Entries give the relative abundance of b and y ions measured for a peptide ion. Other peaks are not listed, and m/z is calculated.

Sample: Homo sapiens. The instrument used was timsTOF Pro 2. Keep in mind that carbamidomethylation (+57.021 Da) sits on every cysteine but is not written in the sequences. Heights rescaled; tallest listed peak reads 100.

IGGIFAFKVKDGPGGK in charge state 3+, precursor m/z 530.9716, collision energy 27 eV
228.134 | 53 [b3]
261.156 | 37 [y3]
415.230 | 23 [y5]
443.261 | 37 [y9++]
516.795 | 44 [y10++]
530.257 | 36 [y6]
588.842 | 19 [b11++]
625.848 | 37 [y12++]
658.352 | 30 [y7]
710.901 | 75 [y14++]
739.412 | 100 [y15++]
757.420 | 26 [y8]
885.515 | 22 [y9]
1032.584 | 10 [y10]

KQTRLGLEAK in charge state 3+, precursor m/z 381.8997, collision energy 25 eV
218.150 | 89 [y2]
342.711 | 93 [b6++]
444.269 | 96 [y8++]
499.293 | 66 [b9++]
508.298 | 92 [y9++]
517.298 | 81 [y5]
627.394 | 86 [b5]
684.415 | 42 [b6]
786.483 | 100 [y7]
797.499 | 32 [b7]
887.531 | 53 [y8]
926.542 | 42 [b8]

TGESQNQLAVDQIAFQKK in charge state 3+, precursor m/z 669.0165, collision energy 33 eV
275.208 | 96 [y2]
311.190 | 64 [y5++]
617.253 | 52 [b6]
621.372 | 85 [y5]
694.898 | 83 [y12++]
745.311 | 78 [b7]
862.515 | 26 [y7]
923.987 | 100 [y16++]
952.497 | 82 [y17++]
977.541 | 33 [y8]
1076.610 | 49 [y9]

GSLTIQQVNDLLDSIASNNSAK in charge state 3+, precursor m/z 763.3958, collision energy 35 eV
218.150 | 100 [y2]
359.193 | 61 [b4]
446.230 | 67 [y9++]
472.277 | 64 [b5]
533.268 | 52 [y5]
560.286 | 11 [y11++]
620.300 | 27 [y6]
691.337 | 64 [y7]
728.394 | 54 [b7]
780.897 | 69 [y15++]
827.462 | 28 [b8]
891.453 | 60 [y9]
965.497 | 55 [y18++]
1006.480 | 38 [y10]
1056.532 | 40 [b10]
1119.564 | 50 [y11]
1169.616 | 25 [b11]

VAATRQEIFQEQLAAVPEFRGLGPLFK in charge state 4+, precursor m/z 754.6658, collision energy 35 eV
242.150 | 13 [b3]
378.704 | 27 [b7++]
435.246 | 15 [b8++]
499.299 | 14 [b5]
504.318 | 6 [y4]
508.780 | 12 [b9++]
517.811 | 18 [y9++]
561.340 | 14 [y5]
572.809 | 64 [b10++]
627.357 | 21 [b6]
630.859 | 80 [y11++]
637.330 | 75 [b11++]
680.393 | 32 [y12++]
701.360 | 21 [b12++]
715.911 | 47 [y13++]
731.445 | 4 [y7]
751.430 | 96 [y14++]
756.400 | 59 [b7]
757.902 | 26 [b13++]
793.420 | 10 [b14++]
807.972 | 53 [y15++]
869.484 | 100 [b8]
872.001 | 24 [y16++]
936.523 | 20 [y17++]
1000.552 | 17 [y18++]
1016.552 | 49 [b9]
1034.615 | 9 [y9]
1074.086 | 16 [y19++]
1144.611 | 29 [b10]
1163.657 | 14 [y10]
1171.616 | 16 [b21++]
1260.710 | 18 [y11]
1273.654 | 29 [b11]
1359.778 | 1 [y12]
1401.712 | 1 [b12]
1501.853 | 9 [y14]